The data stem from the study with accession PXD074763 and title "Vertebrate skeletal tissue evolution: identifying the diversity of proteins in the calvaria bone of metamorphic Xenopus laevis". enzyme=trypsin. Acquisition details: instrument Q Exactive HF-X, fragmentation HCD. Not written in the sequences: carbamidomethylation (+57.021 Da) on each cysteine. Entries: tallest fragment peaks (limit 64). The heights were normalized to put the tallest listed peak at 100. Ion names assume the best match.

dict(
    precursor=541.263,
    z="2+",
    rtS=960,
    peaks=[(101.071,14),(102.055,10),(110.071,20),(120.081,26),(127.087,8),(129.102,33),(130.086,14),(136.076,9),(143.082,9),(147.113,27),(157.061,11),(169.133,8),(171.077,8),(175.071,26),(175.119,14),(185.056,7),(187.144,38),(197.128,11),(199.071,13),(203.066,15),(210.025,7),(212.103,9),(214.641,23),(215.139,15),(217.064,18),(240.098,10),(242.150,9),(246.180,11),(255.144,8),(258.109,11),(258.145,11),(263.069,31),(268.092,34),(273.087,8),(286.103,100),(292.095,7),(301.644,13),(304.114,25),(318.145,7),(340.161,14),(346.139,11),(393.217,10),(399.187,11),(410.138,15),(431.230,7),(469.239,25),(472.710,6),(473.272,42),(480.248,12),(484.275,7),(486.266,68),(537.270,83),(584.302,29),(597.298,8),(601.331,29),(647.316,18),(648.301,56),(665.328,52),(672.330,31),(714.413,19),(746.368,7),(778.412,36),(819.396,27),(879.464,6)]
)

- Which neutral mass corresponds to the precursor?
  1080.511 Da; that is (m/z − 1.00728) times 2.

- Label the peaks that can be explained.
  286.103 -> b3-H2O | 537.270 -> y5 | 648.301 -> y6-NH3 | 665.328 -> y6 | 473.272 -> y5-CH4SO | 778.412 -> y7 | 129.102 -> y1-H2O | 601.331 -> y6-CH4SO | 147.113 -> y1 | 175.071 -> a2 | 304.114 -> b3 | 714.413 -> y7-CH4SO | 647.316 -> y6-H2O | 203.066 -> b2 | 130.086 -> y1-NH3 | 101.071 -> immonium Q | 480.248 -> y4 | 246.180 -> y2 | 399.187 -> b4-H2O | 393.217 -> y3 | 185.056 -> b2-H2O | 292.095 -> int GSM(ox) | 431.230 -> y8-H2O++ | 879.464 -> y8

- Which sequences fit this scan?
  DSTLQGSM(ox)VK
Assignment confidence: high, 99%

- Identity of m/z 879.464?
  Assignment for m/z 879.464: y8, i.e. the last 8 residues (TLQGSMVK), charge 1+.

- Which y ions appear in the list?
  y1, y2, y3, y4, y5, y6, y7 and y8.